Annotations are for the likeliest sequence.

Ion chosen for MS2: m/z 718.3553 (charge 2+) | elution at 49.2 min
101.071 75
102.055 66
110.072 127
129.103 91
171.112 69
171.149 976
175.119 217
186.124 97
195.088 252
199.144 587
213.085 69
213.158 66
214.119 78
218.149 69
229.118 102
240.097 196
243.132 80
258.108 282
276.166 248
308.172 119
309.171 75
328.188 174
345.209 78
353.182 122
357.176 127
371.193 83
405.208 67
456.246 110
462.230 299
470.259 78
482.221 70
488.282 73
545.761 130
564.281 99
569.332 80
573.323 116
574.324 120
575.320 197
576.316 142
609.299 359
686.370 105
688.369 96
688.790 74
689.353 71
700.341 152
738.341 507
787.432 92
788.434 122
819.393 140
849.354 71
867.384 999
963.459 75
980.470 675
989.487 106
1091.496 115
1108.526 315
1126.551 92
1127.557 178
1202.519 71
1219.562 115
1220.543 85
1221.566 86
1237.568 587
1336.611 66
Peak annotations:
* 175.119 = y1 +R
* 276.166 = y2 +T
* 405.208 = y3 +E
* 462.230 = y4 +G
* 609.299 = y5 +F
* 738.341 = y6 +E
* 867.384 = y7 +E
* 980.470 = y8 +L
* 1108.526 = y9 +Q
* 1237.568 = y10 +E
* 199.144 = b2 +VV
* 328.188 = b3 +E
* 456.246 = b4 +Q
* 569.332 = b5 +L
* 482.221 = y8-NH3^2
* 1091.496 = y9-NH3
* 545.761 = y9-H2O^2
* 1219.562 = y10-H2O
* 1220.543 = y10-NH3
* 171.149 = a2
* 229.118 = int VE
* 240.097 = int EQ-H2O
* 243.132 = int LE
* 258.108 = int EQ
* 353.182 = int EQL-H2O
* 357.176 = int VEQ
* 371.193 = int EQL
* 470.259 = int VEQL
* 101.071 = immonium Q
* 102.055 = immonium E
Peptide candidates:
1. VVEQLEEFGETR - 0.99
PTMs: none
Formula: C62H98N16O23
Monoisotopic mass: 1434.6991 Da
Intensity explained: 69%
Bonds covered: 10 of 11
From protein: Probable periplasmic serine endoprotease DegP-like (Pden_1382, A1B1T9)
Residues: 293-304
Protein's organism: Paracoccus denitrificans
Residues the ladder does not order: none

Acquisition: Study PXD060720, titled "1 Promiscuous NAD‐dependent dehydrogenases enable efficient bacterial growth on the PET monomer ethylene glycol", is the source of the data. This one is from Paracoccus denitrificans SD1. Sample details: material: cells. The digest was prepared with trypsin. The spectra come from Orbitrap Exploris 480, and fragmentation was by HCD.